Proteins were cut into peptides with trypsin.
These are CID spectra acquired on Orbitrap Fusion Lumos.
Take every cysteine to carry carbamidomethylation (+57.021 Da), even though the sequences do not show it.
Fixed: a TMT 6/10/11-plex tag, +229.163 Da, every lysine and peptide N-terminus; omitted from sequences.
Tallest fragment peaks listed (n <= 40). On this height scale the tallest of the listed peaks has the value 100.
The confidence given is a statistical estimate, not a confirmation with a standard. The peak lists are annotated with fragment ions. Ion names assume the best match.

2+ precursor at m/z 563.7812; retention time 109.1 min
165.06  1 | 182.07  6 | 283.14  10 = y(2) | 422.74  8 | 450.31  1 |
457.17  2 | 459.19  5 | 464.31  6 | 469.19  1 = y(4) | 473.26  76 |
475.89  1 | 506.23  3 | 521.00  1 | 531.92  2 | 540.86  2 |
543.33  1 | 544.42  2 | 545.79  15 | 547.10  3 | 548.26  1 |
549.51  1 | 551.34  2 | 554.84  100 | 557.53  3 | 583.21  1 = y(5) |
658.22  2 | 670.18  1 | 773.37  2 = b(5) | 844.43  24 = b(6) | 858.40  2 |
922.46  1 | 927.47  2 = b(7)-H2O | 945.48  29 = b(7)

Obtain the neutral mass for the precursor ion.
First m/z − 1.00728, then × 2: 1125.548 Da.

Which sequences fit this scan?
1) NISNDATY - confident, 99%

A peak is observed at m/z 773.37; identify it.
The ion at m/z 773.37 is b(5), corresponding to the first 5 residues (NISND), charge 1+.